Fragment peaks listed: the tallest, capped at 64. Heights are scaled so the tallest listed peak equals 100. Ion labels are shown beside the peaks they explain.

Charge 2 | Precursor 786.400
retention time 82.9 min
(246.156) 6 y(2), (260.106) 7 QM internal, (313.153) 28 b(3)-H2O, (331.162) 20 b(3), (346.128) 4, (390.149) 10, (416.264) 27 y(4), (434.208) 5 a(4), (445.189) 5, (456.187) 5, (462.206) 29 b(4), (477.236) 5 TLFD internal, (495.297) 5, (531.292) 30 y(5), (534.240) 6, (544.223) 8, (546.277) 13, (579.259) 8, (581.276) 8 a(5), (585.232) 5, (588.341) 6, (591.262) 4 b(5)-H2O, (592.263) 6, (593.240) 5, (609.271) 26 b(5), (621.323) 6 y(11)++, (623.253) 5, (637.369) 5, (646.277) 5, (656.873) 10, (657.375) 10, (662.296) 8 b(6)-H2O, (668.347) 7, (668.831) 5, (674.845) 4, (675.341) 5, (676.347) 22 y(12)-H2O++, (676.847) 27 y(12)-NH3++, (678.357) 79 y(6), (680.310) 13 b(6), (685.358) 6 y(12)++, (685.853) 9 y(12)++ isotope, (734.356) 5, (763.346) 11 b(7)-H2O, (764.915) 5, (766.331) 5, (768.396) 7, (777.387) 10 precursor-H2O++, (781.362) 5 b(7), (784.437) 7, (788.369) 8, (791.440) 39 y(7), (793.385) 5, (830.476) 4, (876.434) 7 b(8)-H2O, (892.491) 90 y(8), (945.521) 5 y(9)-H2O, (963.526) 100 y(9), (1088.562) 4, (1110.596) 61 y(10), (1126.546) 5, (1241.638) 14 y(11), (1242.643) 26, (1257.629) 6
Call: TTQMFATLFDGIAR
Estimated confidence: very strong
Runners-up: none in contention
Modified residues: none; Chemical formula: C70H110N18O21S; Calculated monoisotopic mass: 1570.7814 Da; Bonds covered: 10 of 13; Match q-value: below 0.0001; Residues whose order the peaks leave open: G11-I12, A13-R14

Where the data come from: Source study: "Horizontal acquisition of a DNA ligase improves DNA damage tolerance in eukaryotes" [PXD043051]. Sample species: Adineta vaga. Conditions of this sample: material: whole animal soluble protein extract. The protein sample was treated with trypsin for digestion. These spectra were measured on timsTOF Pro.